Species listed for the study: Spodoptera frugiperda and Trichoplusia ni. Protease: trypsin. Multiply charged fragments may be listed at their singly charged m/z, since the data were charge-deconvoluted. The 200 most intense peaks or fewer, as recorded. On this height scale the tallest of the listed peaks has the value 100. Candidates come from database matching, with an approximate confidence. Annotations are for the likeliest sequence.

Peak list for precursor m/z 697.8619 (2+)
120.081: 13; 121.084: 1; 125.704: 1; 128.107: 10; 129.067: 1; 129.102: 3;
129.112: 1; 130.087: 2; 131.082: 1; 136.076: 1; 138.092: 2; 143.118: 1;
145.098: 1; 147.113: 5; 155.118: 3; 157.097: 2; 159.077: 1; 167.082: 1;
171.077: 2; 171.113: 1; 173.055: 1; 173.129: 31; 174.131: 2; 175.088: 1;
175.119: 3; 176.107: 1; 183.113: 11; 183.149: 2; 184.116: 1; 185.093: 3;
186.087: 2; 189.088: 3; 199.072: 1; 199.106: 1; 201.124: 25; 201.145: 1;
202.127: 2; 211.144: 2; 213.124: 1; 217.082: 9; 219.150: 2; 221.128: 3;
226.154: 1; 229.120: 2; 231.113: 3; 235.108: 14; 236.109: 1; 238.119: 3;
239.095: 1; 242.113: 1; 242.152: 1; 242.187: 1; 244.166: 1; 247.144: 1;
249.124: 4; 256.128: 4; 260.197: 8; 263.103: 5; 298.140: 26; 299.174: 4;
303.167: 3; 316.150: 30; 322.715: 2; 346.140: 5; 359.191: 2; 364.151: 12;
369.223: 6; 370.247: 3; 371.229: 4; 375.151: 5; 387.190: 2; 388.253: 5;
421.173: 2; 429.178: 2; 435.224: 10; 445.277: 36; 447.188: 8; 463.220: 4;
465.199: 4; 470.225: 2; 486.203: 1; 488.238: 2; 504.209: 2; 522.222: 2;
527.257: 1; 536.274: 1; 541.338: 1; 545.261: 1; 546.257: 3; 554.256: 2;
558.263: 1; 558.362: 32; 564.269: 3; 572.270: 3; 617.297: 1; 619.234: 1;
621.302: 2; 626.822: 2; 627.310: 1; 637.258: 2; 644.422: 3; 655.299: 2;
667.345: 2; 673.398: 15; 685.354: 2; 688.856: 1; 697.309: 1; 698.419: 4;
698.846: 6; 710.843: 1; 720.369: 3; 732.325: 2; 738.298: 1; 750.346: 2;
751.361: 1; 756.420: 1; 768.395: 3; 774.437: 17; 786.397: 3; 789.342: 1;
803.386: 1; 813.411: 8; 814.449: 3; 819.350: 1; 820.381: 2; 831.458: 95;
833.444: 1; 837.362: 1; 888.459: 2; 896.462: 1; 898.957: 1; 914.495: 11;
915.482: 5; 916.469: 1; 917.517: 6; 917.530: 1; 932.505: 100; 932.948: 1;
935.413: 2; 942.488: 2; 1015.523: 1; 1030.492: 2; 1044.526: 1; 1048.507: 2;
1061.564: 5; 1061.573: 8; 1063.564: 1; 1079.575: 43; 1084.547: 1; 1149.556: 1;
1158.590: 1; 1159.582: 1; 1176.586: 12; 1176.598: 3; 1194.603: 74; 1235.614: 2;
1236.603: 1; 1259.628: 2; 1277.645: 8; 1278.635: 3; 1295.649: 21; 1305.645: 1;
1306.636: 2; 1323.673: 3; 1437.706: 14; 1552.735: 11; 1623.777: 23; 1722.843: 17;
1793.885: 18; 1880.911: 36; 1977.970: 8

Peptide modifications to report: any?
No modifications to list.

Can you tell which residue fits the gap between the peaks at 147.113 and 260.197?
Spacing 113.084 -> leucine or isoleucine (L/I), residue mass 113.084.

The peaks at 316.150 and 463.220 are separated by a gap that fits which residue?
That is a gap of 147.070, so it matches phenylalanine (F) (residue mass 147.068).

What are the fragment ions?
mz,ion
932.51,y9
831.46,y8
1194.60,y11
1079.58,y10
445.28,y4
558.36,y5
173.13,a2
316.15,b3
298.14,b3-18
201.12,b2
1295.65,y12
774.44,y7
235.11,int DF-28
120.08,imm F
1176.59,y11-18
364.15,int TDF
914.50,y9-18
183.11,b2-18
435.22,a4
217.08,int TD
260.20,y2
1277.65,y12-18
147.11,y1
263.10,int DF
375.15,int TGTD
915.48,y9-17
388.25,y3
346.14,int TDF-18
1061.56,y10-18
249.12,int FT
299.17,int IGQ
463.22,b4
465.20,int TDFT
371.23,y3-17
221.13,int FT-28
370.25,y3-18
129.10,y1-18
564.27,b5
546.26,b5-18
189.09,int TD-28
231.11,int FT-18
387.19,int GTDI
186.09,int GQ
130.09,y1-17
421.17,int DFTG
174.13,a2 iso1
202.13,b2 iso1
229.12,int DI
199.07,int TD-18
756.42,y7-18
159.08,int TG
541.34,y5-17
688.86,p-18^2
236.11,int DF-28 iso1
536.27,a5
242.19,y2-18
837.36,b8
819.35,b8-18
184.12,b2-18 iso1
171.11,int IG
121.08,imm F iso1
242.15,int QL
131.08,int TG-28
143.12,int IG-28

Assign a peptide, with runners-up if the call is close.
1. VTDFTGTDIGQLK | very high, 99%

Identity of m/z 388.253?
The peak at m/z 388.253 is the ion y3, which here means the last 3 residues (QLK), charge 1+.

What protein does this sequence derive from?
Heme oxygenase (LOC113499275, A0A7E5W4D9, Trichoplusia ni), residues 158 to 170.